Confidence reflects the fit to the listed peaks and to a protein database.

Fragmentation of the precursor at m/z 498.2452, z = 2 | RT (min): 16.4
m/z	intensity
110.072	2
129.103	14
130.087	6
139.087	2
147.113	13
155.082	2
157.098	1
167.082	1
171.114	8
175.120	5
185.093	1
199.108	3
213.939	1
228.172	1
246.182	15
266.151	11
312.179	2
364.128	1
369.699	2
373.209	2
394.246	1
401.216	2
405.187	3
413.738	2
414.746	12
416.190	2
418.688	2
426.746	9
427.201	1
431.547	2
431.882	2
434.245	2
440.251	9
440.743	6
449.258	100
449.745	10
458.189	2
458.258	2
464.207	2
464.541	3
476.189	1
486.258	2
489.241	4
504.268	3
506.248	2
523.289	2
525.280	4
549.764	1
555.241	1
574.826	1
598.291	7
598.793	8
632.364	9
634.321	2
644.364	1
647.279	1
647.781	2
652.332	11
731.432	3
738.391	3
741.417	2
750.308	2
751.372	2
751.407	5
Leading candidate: S[Phospho]PVKEEVK
Conf.: very strong
Could also be: none
Mods: phosphorylation on S1 | Molecular formula: C40H71N10O17P | Calculated monoisotopic mass: 994.4736 Da | Precursor error: +2.2 ppm | Explained intensity: 63% | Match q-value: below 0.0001 | Source protein: Neurofilament heavy polypeptide (NEFH, P12036) | Protein positions: 787-794 | Taxon: Homo sapiens
Peak annotations: {"y1 +K": 147.113, "y2 +V": 246.182, "y4 +EE": 504.268, "y5 +K": 632.364, "y6 +V": 731.432, "y7++ +P": 414.746, "b3 +S[Phospho]PV": 364.128, "b6 +KEE": 750.308, "y1-H2O": 129.103, "y1-NH3": 130.087, "y2-H2O": 228.172, "y4-H2O": 486.258, "b2-H3PO4": 167.082, "b3-H3PO4": 266.151, "b4-H3PO4": 394.246, "b5-H3PO4": 523.289, "b6-H3PO4": 652.332, "b7-H3PO4": 751.407, "b7-H2O++": 416.190, "prec-H3PO4++": 449.258, "prec-H2O++": 489.241}

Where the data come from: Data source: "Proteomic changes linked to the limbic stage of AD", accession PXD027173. Source species: Homo sapiens. The proteins underwent trypsin digestion. Instrument: Q Exactive HF (fragmentation by HCD).